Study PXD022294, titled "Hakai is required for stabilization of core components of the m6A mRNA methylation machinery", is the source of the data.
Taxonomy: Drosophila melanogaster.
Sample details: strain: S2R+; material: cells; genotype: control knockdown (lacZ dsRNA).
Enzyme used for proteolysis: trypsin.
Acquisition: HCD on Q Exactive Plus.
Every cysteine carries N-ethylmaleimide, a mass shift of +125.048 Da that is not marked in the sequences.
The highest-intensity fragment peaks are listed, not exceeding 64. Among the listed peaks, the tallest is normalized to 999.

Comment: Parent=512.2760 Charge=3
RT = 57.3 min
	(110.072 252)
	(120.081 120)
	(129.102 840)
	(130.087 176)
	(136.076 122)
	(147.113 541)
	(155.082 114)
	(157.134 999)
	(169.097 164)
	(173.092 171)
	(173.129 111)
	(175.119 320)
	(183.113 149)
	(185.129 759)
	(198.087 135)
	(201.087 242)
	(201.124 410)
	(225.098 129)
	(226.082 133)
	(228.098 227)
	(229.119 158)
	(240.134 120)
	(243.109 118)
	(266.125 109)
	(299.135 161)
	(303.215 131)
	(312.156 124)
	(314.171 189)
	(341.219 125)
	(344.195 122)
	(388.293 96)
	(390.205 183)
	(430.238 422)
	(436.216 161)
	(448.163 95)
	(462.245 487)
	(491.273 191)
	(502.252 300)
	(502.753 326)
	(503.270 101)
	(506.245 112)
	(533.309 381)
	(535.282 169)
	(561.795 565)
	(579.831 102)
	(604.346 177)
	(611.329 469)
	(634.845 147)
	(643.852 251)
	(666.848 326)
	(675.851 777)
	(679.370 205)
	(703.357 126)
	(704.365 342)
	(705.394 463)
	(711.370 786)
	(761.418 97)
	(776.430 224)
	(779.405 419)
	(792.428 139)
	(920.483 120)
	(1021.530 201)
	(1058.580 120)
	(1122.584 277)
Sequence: LAEVTTQM[+15.9949]QEIKK [99%]
PTMs: oxidation on M8
Elemental formula: C65H115N17O23S
Theoretical neutral mass: 1533.8072 Da
Intensity explained: 56%
Cleavages seen: 9 of 12
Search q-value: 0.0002
Observed mass: 1533.806 Da
Fragment ions: 129.102 [y1-H2O]; 130.087 [y1-NH3]; 147.113 [y1]; 157.134 [a2]; 173.092 [internal AE-CO]; 173.129 [internal VT-CO]; 183.113 [internal VT-H2O]; 185.129 [b2]; 201.087 [internal AE]; 201.124 [internal VT]; 229.119 [internal EV]; 314.171 [b3]; 388.293 [y3]; 502.753 [y8-NH3^2+]; 561.795 [y9^2+]; 611.329 [y10^2+]; 643.852 [y11-CH4SO^2+]; 666.848 [y11-H2O^2+]; 675.851 [y11^2+]; 679.370 [y12-CH4SO^2+]; 711.370 [y12^2+]; 792.428 [y6]; 920.483 [y7]; 1021.530 [y8]; 1058.580 [y9-CH4SO]; 1122.584 [y9]